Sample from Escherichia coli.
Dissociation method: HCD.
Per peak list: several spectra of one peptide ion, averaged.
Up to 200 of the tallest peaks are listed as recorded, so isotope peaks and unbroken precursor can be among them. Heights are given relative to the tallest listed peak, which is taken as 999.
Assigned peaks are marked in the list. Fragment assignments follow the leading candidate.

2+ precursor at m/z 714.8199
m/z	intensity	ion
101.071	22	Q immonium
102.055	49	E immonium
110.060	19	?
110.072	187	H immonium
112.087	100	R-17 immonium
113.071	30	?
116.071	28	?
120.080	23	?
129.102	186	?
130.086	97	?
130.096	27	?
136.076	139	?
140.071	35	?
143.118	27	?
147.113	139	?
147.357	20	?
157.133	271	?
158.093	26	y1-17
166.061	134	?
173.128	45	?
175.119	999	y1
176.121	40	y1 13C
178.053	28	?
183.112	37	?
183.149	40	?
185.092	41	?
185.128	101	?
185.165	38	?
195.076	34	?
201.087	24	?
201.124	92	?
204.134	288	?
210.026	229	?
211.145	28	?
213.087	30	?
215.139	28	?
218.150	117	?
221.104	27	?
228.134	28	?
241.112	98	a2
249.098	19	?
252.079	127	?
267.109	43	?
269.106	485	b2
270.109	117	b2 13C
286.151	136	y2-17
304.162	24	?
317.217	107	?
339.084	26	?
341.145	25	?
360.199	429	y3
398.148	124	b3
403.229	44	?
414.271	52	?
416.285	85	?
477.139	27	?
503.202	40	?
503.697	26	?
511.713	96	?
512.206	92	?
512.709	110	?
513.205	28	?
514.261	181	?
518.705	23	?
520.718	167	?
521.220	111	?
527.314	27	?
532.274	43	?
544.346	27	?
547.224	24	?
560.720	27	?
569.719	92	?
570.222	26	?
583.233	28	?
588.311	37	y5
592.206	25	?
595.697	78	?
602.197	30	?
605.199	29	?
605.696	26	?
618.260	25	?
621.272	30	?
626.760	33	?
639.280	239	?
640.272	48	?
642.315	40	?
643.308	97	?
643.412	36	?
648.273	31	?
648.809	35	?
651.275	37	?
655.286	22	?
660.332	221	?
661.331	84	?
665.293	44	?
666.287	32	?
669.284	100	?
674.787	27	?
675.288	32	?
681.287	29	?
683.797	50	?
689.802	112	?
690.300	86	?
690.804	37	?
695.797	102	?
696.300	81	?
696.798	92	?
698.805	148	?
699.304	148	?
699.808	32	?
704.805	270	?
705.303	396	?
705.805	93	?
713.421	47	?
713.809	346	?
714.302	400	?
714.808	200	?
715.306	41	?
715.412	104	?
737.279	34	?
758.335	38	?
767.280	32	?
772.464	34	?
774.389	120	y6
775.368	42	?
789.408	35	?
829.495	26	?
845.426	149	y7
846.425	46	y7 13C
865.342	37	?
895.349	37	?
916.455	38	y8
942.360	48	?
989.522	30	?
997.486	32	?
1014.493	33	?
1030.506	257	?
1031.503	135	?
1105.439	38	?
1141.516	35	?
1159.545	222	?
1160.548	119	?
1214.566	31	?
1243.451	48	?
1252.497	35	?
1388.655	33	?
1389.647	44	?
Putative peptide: MHEN[+0.9840]AAWLDGQR
Conf.: near certain
PTMs: deamidation on N4
Formula: C60H89N19O20S
From protein: Phosphoribosylglycinamide formyltransferase (purN, P08179)
Species: Escherichia coli